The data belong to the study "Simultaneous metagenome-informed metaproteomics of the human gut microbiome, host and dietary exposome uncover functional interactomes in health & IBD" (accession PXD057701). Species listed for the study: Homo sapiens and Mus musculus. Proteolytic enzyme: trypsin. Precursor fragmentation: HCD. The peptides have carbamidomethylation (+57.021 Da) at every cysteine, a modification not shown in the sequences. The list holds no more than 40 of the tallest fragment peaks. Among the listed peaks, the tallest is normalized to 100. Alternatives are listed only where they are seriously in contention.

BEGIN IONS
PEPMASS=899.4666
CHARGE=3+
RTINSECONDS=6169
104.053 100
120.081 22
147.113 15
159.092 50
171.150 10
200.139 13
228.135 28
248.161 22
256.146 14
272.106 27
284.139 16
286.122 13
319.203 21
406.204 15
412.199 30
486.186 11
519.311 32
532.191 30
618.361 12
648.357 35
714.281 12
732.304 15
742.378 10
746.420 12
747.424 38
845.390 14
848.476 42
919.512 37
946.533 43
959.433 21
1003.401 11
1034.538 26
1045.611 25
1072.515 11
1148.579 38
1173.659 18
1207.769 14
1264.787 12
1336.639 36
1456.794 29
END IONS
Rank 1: VVGGQEATPNTWPWQVSLQVLSSGR [0.90]
Modified residues: none | Explained intensity: 26% | Bonds covered: 8 of 24 | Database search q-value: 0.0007 | From protein: Chymotrypsin-like elastase family member 2A (Cela2a, P05208) | Taxon: Mus musculus | Measured neutral mass: 2695.378 Da | Order not shown by the fragments: V1-T8, P9-W12, P13-W14, S17-L18, V20-L21, S22-R25
Fragment ions: 406.204 = y4, 618.361 = y6, 746.420 = y7, 946.533 = y9, 1045.611 = y10, 1173.659 = y11, 1456.794 = y13, 742.378 = b8, 171.150 = a2, 412.199 = int PWQ, 159.092 = W immonium